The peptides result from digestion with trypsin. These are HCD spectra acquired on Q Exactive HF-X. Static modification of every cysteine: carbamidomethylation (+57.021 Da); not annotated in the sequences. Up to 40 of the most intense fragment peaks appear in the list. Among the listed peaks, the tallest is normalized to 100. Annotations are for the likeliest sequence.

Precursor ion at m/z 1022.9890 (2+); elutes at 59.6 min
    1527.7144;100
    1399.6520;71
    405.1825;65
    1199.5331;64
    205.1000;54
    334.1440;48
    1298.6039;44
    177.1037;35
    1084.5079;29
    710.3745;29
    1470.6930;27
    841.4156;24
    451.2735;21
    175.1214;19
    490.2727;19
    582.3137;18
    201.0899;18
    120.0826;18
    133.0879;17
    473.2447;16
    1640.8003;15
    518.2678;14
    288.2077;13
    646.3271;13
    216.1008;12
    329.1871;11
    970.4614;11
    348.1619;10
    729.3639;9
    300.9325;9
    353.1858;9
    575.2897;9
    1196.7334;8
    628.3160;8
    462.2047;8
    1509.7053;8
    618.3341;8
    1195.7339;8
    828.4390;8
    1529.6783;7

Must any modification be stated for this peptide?
Negative.

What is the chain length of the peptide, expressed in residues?
Peptide length = 19 residues.

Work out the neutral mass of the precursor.
Applying (m/z − 1.00728) × 2 yields 2043.963 Da.

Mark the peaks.
y1 175.1214
y2 288.2077
y3 451.2735
y4 582.3137
y6 710.3745
y7 841.4156
y8 970.4614
y9 1084.5079
y10 1199.5331
y11 1298.6039
y12 1399.6520
y13 1470.6930
y14 1527.7144
y15 1640.8003
b2 205.1000
b3 334.1440
b4 405.1825
b5 518.2678
b6 575.2897
b7 646.3271
y14-H2O 1509.7053
b7-H2O 628.3160
b8-H2O 729.3639
b9-H2O 828.4390
a2 177.1037
a5 490.2727
a7 618.3341
int. EA 201.0899
int. GATV 329.1871
int. FEA 348.1619
immonium F 120.0826

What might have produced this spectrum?
GFEALGATVDNEMGAMYLR, probability 99%

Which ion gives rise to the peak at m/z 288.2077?
At m/z 288.2077 the ion is y2, which denotes the last 2 residues (LR), charge 1+.